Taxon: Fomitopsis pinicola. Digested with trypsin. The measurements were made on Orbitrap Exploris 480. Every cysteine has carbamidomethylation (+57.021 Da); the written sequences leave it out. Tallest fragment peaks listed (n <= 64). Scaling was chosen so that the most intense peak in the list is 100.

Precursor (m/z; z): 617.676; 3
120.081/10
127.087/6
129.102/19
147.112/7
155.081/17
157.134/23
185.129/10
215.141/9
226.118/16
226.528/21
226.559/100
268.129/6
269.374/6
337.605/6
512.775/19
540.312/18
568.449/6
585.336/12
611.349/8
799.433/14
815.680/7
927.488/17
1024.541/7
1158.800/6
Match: WKASLGIAPGASTAPAAGPK
Confidence: 0.90
Modified residues: none; Molecular formula: C84H135N23O24; Bonds covered: 6 of 19; Protein: Rho GDP-dissociation inhibitor (FOMPIDRAFT_1022692, S8EHP0); Position in protein: 41-60; Neutral mass: 1850.006 Da
Labelled peaks: y(1)-H2O = 129.102, y(1) = 147.112, internal APG = 226.118, y(12)++ = 512.775, y(6) = 540.312, y(7) = 611.349, y(9) = 799.433, y(11) = 927.488, y(12) = 1024.541